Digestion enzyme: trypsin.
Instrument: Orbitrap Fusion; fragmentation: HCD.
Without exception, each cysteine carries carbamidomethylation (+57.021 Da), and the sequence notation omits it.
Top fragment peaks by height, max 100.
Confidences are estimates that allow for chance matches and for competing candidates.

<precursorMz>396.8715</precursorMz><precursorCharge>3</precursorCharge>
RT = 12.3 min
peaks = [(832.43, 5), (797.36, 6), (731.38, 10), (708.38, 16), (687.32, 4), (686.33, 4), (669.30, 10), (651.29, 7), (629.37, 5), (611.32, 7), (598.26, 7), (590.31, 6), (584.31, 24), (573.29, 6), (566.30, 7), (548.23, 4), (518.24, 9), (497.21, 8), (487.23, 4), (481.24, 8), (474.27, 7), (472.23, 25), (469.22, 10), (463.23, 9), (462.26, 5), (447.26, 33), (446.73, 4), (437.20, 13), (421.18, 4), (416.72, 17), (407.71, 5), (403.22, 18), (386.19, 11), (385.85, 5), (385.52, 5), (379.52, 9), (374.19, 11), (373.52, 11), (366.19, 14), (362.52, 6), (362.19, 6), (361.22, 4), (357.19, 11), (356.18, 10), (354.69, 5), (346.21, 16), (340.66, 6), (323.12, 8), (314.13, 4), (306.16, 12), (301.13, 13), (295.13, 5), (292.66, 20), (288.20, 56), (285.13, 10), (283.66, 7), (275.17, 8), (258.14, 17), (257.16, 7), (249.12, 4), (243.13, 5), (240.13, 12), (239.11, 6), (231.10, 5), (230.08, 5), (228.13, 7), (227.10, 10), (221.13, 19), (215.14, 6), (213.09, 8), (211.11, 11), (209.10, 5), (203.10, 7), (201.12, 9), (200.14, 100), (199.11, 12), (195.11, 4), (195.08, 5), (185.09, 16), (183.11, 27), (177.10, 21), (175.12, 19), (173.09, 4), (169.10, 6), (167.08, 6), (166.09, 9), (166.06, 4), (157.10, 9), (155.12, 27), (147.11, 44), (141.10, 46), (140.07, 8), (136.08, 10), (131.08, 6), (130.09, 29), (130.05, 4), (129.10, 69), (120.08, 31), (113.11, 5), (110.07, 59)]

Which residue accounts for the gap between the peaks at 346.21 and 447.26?
gap=101.05; residue=threonine (T); residue mass=101.05

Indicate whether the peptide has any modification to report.
No, nothing to report.

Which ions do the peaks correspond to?
- 110.07: imm(H)
- 120.08: imm(F)
- 129.10: y(1)-H2O+
- 130.09: y(1)-NH3+
- 147.11: y(1)+
- 200.14: a(2)+
- 211.11: b(2)-NH3+
- 228.13: b(2)+
- 257.16: y(2)-H2O+
- 258.14: y(2)-NH3+
- 275.17: y(2)+
- 283.66: y(5)-H2O++
- 292.66: y(5)++
- 346.21: y(3)+
- 357.19: y(6)-H2O++
- 366.19: y(6)++
- 386.19: int(TFH)
- 407.71: y(7)-H2O++
- 416.72: y(7)++
- 447.26: y(4)+
- 472.23: y(8)-H2O++
- 481.24: y(8)++
- 487.23: int(TFHT)
- 566.30: y(5)-H2O+
- 584.31: y(5)+
- 731.38: y(6)+
- 832.43: y(7)+

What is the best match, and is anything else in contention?
1. NIETFHTAQK (prob. 99%)

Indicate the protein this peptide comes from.
Histidinol dehydrogenase (hisD, Q8X8T3), residues 94 to 103.